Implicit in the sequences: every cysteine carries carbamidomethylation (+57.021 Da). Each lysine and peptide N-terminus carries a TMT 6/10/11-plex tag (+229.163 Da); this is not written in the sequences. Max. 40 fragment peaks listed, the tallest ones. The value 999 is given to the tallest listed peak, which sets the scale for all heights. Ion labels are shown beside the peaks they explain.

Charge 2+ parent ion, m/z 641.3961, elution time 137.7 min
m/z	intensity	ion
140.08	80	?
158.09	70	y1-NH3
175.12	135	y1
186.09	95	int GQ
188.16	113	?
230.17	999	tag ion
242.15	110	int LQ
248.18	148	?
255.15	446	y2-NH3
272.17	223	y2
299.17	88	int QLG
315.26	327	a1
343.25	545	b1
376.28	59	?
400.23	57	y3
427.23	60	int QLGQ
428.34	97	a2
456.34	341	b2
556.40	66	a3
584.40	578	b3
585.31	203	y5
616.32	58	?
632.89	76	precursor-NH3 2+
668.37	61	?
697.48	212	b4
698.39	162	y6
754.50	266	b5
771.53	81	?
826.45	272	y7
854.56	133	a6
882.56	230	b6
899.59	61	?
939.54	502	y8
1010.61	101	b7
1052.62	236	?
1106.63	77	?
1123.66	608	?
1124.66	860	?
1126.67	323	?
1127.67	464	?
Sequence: LLQLGQQPR
P(correct): 0.99
PTMs: only the fixed ones
Intensity explained: 66%
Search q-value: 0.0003
Species: Homo sapiens
Neutral mass: 1280.778 Da
Residues the ladder does not order: none

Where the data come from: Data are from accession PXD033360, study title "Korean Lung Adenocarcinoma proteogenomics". Source species: Homo sapiens. Sample details: material: lung tissue; clinical group: never-smoker lung adenocarcinoma without EGFR or ALK alteration; extract: tryptic peptides, high-pH reversed-phase fraction, global proteome; fraction: 22. The digesting enzyme was trypsin. MS instrument: Q Exactive | fragmentation: HCD.